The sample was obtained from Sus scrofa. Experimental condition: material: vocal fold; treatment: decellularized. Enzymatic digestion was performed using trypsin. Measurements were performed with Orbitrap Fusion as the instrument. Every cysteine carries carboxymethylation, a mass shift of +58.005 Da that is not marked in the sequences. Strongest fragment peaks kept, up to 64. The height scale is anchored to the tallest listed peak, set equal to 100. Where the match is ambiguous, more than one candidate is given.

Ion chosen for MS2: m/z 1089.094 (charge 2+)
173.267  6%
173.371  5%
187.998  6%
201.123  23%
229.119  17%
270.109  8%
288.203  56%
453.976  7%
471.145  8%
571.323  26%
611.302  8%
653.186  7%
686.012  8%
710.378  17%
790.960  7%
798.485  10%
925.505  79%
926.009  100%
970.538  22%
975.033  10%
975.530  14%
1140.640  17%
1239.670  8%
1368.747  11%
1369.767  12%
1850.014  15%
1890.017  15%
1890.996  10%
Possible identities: {"DIVPGDIVEVAVGDKVPADLR": "low, 50%", "DIVPGDIVEVAVGDKVPADIR": "low, 50%"}
These differ only by I and L, which have the same mass.
Peak assignments (best match): 288.203 (y2); 571.323 (y5); 798.485 (y7); 970.538 (y9); 1140.640 (y11); 1368.747 (y13); 790.960 (y15++); 1850.014 (y18); 925.505 (y18++); 975.033 (y19++); 229.119 (b2); 710.378 (b7); 1890.017 (b19); 201.123 (a2); 270.109 (int(PGD)); 611.302 (int(PGDIVE)); 926.009 (y18++ iso1); 975.530 (y19++ iso1)